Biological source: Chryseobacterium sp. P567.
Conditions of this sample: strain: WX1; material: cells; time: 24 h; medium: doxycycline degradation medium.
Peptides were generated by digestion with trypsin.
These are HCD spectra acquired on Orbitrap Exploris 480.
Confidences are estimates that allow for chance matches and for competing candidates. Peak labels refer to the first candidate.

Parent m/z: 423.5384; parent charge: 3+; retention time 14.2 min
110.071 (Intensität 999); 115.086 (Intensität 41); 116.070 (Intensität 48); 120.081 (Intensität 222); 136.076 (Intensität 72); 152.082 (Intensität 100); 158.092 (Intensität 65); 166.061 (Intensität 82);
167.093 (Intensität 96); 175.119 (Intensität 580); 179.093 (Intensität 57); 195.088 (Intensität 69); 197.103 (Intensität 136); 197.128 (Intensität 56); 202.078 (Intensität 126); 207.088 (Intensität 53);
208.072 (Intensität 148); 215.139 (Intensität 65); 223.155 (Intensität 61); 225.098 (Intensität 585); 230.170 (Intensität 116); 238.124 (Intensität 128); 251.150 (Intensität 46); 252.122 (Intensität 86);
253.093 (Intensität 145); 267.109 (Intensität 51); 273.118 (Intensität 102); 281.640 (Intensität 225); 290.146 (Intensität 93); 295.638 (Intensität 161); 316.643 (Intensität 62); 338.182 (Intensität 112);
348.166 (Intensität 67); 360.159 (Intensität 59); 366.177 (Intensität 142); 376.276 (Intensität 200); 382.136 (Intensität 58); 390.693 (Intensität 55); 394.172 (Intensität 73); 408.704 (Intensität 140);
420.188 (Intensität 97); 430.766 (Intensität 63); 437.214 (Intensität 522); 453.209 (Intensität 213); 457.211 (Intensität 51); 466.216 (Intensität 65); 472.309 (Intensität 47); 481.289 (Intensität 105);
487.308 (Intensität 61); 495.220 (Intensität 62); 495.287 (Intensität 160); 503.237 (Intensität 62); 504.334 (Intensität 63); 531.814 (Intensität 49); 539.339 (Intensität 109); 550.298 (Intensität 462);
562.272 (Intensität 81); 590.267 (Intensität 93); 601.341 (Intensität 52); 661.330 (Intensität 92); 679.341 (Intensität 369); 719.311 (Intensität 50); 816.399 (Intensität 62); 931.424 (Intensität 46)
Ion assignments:
m/z 175.119: y1
m/z 290.146: y2
m/z 437.214: y3
m/z 550.298: y4
m/z 679.341: y5
m/z 816.399: y6
m/z 408.704: y6++
m/z 931.424: y7
m/z 466.216: y7++
m/z 225.098: b2
m/z 338.182: b3
m/z 453.209: b4
m/z 590.267: b5
m/z 295.638: b5++
m/z 719.311: b6
m/z 360.159: b6++
m/z 158.092: y1-NH3
m/z 273.118: y2-NH3
m/z 420.188: y3-NH3
m/z 661.330: y5-H2O
m/z 457.211: y7-H2O++
m/z 207.088: b2-H2O
m/z 197.103: a2
m/z 562.272: a5
m/z 223.155: int. HI-CO
m/z 251.150: int. HI
m/z 253.093: int. DH
m/z 267.109: int. HE
m/z 366.177: int. HID
m/z 382.136: int. DHE
m/z 495.220: int. IDHE
m/z 503.237: int. HIDH
m/z 110.071: immonium H
m/z 120.081: immonium F
Candidate sequences:
* SHIDHEIFDR (confident)
Mods: none; Intensity explained: 70%; Order not fixed by the main ion series: S1-H2